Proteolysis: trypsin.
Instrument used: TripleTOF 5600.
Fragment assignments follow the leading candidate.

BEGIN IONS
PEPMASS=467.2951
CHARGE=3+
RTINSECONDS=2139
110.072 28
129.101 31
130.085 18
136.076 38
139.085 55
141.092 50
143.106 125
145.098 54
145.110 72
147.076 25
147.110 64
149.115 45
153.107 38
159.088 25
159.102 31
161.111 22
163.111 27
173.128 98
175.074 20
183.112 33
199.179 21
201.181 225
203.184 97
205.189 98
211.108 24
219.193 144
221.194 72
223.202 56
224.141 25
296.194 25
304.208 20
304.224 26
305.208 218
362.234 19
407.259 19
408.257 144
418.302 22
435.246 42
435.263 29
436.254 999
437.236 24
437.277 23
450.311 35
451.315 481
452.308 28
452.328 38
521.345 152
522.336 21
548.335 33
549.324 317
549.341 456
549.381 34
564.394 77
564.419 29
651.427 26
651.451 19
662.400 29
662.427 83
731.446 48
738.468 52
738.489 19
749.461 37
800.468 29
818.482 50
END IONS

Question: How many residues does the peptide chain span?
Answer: Peptide length = 7 residues.

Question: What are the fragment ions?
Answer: 451.315 (y1), 564.394 (y2), 651.427 (y3), 738.468 (y4), 436.254 (b1), 549.341 (b2), 662.427 (b3), 749.461 (b4), 731.446 (b4-H2O), 818.482 (b5-H2O), 408.257 (a1), 521.345 (a2)

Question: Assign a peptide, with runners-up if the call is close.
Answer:
1. (+304.21)-MLLSSIK(+304.21) (0.99)